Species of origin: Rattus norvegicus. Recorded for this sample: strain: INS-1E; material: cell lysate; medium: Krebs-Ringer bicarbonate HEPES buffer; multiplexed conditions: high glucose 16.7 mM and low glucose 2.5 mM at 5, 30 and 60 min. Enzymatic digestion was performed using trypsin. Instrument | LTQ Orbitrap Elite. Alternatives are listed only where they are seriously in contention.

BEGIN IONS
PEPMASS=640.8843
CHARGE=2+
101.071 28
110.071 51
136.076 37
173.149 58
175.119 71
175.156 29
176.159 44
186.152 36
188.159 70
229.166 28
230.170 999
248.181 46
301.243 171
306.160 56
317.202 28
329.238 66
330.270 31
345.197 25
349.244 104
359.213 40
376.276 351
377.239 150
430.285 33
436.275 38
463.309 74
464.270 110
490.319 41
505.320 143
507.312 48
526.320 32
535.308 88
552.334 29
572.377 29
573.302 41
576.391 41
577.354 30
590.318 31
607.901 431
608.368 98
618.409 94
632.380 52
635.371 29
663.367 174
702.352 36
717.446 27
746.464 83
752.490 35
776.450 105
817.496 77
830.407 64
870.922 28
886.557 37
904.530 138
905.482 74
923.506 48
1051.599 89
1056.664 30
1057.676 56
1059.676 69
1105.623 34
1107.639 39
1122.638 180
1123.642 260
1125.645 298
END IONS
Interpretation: [TMT6plex]-FSAQLEK[TMT6plex]
Posterior probability: 99%
Modified residues: a TMT 6/10/11-plex tag on the N-terminus and a TMT 6/10/11-plex tag on K7 | Calculated monoisotopic mass: 1279.7542 Da | Intensity explained: 44% | Backbone bonds with an ion: 6 of 6 | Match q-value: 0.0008 | Protein match: Glycogen phosphorylase, brain form (Pygb, P53534) | Species: Rattus norvegicus
Peak labels:
y1+: 376.276
y2+: 505.320
y4+: 746.464
y5+: 817.496
y6+: 904.530
b1+: 377.239
b2+: 464.270
b3+: 535.308
b4+: 663.367
b5+: 776.450
a1+: 349.244
a2+: 436.275
a3+: 507.312
a4+: 635.371
Q immonium: 101.071
tag ion: 230.170